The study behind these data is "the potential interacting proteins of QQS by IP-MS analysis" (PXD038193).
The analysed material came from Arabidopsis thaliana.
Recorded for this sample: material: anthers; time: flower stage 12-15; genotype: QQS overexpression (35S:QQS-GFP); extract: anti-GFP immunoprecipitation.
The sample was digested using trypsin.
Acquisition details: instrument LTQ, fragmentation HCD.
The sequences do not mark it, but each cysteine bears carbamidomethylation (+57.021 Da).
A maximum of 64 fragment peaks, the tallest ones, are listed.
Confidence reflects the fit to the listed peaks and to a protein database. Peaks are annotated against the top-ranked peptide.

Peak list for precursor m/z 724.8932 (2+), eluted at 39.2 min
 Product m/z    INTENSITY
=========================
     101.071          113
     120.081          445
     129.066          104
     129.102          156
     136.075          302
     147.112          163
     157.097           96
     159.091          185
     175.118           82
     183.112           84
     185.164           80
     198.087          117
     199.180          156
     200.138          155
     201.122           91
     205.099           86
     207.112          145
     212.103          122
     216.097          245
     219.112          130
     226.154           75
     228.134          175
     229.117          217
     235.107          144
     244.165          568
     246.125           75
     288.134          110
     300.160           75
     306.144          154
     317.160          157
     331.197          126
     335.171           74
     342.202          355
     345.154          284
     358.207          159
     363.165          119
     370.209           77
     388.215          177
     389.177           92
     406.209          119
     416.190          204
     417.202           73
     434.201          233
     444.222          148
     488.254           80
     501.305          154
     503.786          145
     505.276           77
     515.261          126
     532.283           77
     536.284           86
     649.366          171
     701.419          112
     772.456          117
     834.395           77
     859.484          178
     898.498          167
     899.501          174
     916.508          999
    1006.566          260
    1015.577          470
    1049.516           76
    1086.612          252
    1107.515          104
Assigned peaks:
a2: 101.071
immonium F: 120.081
b2: 129.066
y1-H2O: 129.102
y1: 147.112
int(VG): 157.097
int(SI-H2O): 183.112
b3-H2O: 198.087
int(SI): 201.122
int(SF-CO): 207.112
b3: 216.097
int(FA): 219.112
y2-H2O: 226.154
int(AVG): 228.134
int(SF): 235.107
y2: 244.165
int(ASF-H2O): 288.134
int(ASF): 306.144
y3: 331.197
a4: 335.171
b4-H2O: 345.154
b4: 363.165
y4-H2O: 370.209
y4: 388.215
a5: 406.209
b5-H2O: 416.190
b5: 434.201
y5: 501.305
b6-H2O: 515.261
y7: 701.419
y8: 772.456
y9: 859.484
y10-H2O: 898.498
y10-H2O+i: 899.501
y10: 916.508
y11: 1015.577
y12: 1086.612
Putative IDs:
* GASFAVGSASILGSPK (confidence 99%)
Chemical formula: C64H105N17O21
Precursor error: +3.3 ppm
Backbone bonds with an ion: 13 of 15
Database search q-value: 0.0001
Neutral mass: 1447.772 Da
Order not shown by the fragments: G1-A2, S10-I11